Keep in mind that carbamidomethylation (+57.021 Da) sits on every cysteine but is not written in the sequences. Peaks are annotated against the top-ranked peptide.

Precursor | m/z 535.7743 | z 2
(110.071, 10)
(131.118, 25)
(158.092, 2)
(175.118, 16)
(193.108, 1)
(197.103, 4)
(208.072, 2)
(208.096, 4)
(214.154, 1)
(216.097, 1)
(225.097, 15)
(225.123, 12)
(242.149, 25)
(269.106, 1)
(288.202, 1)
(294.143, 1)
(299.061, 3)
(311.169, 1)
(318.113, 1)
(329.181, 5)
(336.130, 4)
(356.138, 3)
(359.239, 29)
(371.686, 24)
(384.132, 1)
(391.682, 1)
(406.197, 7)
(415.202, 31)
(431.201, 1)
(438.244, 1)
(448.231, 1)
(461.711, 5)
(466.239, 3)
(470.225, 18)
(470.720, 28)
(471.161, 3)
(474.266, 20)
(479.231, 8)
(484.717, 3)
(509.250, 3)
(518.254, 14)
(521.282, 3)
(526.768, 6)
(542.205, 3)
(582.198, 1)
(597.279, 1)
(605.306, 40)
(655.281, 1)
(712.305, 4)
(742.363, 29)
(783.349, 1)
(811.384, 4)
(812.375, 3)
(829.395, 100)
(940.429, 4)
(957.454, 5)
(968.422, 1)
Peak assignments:
* 175.12 = y1
* 288.20 = y2
* 359.24 = y3
* 474.27 = y4
* 605.31 = y5
* 742.36 = y6
* 371.69 = y6++
* 829.40 = y7
* 415.20 = y7++
* 957.45 = y8
* 479.23 = y8++
* 242.15 = b2
* 329.18 = b3
* 466.24 = b4
* 597.28 = b5
* 712.31 = b6
* 783.35 = b7
* 158.09 = y1-NH3
* 811.38 = y7-H2O
* 812.38 = y7-NH3
* 406.20 = y7-H2O++
* 940.43 = y8-NH3
* 470.23 = y8-H2O++
* 470.72 = y8-NH3++
* 225.12 = b2-NH3
* 311.17 = b3-H2O
* 448.23 = b4-H2O
* 214.15 = a2
* 438.24 = a4
* 526.77 = precursor-H2O++
* 197.10 = int SH-CO
* 216.10 = int QS
* 225.10 = int SH
* 269.11 = int HM
* 318.11 = int MDA
* 356.14 = int SHM
* 384.13 = int HMD
* 471.16 = int SHMD
* 110.07 = imm. H
Sequence: LQSHMDALR (prob. 99%)
PTMs: none
Elemental formula: C44H75N15O14S
Calculated mass: 1069.5339 Da
Bond coverage: 8 of 8
Measured neutral mass: 1069.534 Da

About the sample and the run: The material is from Homo sapiens. The data were collected using HCD fragmentation.